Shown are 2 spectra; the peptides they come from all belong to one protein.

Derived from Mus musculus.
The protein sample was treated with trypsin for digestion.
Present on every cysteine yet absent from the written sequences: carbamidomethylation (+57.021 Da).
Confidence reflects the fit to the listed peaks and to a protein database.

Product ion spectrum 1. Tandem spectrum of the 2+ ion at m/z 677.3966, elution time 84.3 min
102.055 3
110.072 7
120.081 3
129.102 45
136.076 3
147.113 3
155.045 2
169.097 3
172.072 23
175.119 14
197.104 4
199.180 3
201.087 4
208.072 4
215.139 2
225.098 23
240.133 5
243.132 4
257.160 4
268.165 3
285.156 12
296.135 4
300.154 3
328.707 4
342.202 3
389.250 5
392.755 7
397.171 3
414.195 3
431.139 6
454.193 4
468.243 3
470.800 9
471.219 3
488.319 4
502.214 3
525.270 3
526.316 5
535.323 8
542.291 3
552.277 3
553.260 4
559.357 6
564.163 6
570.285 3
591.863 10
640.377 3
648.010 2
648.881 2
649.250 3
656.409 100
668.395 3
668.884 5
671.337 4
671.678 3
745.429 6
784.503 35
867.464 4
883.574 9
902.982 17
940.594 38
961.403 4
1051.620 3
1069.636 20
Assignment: GNLEGVKPAVLTR [0.99]
Explained peaks: immonium E at 102.055; b2-NH3 at 155.045; PA internal at 169.097; b2 at 172.072; y1 at 175.119; LT internal at 215.139; LE internal at 243.132; a3 at 257.160; PAV internal at 268.165; b3 at 285.156; LEG internal at 300.154; y6^2 at 328.707; y3 at 389.250; y7^2 at 392.755; b4-NH3 at 397.171; b4 at 414.195; b5-NH3 at 454.193; y9^2 at 470.800; b5 at 471.219; y4 at 488.319; y10-H2O^2 at 526.316; y10^2 at 535.323; a6 at 542.291; b6-H2O at 552.277; b6-NH3 at 553.260; y5 at 559.357; b6 at 570.285; y11^2 at 591.863; y12-NH3^2 at 640.377; y12^2 at 648.881; y6 at 656.409; parent-H2O^2 at 668.395; parent-NH3^2 at 668.884; y7 at 784.503; y8 at 883.574; y9 at 940.594; y10-H2O at 1051.620; y10 at 1069.636

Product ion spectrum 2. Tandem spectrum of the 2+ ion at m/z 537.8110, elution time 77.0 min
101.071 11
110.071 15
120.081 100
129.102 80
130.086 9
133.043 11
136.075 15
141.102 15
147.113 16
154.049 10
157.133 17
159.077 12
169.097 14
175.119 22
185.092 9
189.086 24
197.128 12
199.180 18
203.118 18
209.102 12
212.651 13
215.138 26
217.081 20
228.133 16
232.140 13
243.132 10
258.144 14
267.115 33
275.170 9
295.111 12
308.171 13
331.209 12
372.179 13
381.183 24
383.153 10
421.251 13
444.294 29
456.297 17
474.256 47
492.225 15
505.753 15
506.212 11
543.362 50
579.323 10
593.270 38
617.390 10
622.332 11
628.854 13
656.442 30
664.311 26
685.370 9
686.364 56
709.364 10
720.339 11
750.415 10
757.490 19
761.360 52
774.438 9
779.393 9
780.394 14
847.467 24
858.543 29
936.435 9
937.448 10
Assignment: SETTLVLVGR [0.99]
Explained peaks: y1 at 175.119; a2 at 189.086; b2 at 217.081; y2 at 232.140; y3 at 331.209; y4 at 444.294; y5 at 543.362; y6 at 656.442; y7 at 757.490; y8 at 858.543

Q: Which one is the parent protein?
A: Band 3 anion transport protein (Slc4a1, P04919).

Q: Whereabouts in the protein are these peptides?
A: GNLEGVKPAVLTR (182-194), SETTLVLVGR (237-246).

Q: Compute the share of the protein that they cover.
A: The coverage comes to 23 of 929 residues, or 2%.